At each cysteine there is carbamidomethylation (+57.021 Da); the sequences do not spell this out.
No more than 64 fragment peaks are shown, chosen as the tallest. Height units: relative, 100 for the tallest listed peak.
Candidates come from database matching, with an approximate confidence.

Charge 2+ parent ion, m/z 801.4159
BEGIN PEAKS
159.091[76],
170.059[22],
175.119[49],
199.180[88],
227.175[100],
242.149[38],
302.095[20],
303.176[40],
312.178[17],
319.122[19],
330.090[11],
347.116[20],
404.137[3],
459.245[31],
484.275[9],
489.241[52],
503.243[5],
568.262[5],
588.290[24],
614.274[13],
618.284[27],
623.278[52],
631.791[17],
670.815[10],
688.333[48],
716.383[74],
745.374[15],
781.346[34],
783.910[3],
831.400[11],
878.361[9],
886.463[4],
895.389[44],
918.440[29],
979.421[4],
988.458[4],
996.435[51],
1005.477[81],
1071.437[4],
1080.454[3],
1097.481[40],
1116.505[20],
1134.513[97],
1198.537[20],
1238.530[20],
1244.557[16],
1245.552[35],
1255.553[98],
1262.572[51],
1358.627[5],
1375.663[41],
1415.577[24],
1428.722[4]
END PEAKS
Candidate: ILLQESSDKEFHR, 0.99
PTMs: none
Error: -2.3 ppm
Matched intensity: 58%
Bonds covered: 11 of 12
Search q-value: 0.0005
Taxon: Salmo salar
Order not shown by the fragments: none
Fragment annotation: [(227.175, "b2+"), (1134.513, "y9+"), (199.180, "a2+"), (1005.477, "y8+"), (716.383, "y5+"), (623.278, "y10-NH3++"), (1262.572, "y10+"), (175.119, "y1+"), (688.333, "y11++"), (1375.663, "y11+"), (242.149, "internal-LQ"), (1245.552, "y10-NH3+"), (459.245, "y3+"), (918.440, "y7+"), (588.290, "y4+"), (1116.505, "y9-H2O+"), (312.178, "y2+"), (631.791, "y10++"), (1244.557, "y10-H2O+"), (831.400, "y6+"), (484.275, "internal-LLQE"), (503.243, "y8++"), (1358.627, "y11-NH3+"), (886.463, "b8+"), (988.458, "y8-NH3+")]
Apparently also in the isolation window: WCGTTTNYEGEQR [z=2] - y2+ 303.176, b2+ 347.116, b3+ 404.137, y4+ 489.241, y5+ 618.284, y6+ 781.346, y7+ 895.389, y8+ 996.435, y9+ 1097.481, y10+ 1198.537, y11+ 1255.553, y12+ 1415.577

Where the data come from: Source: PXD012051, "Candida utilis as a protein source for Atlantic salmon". The sample comes from Salmo salar. Conditions of this sample: material: blood plasma. Protease used: trypsin. Acquisition was done on Q Exactive.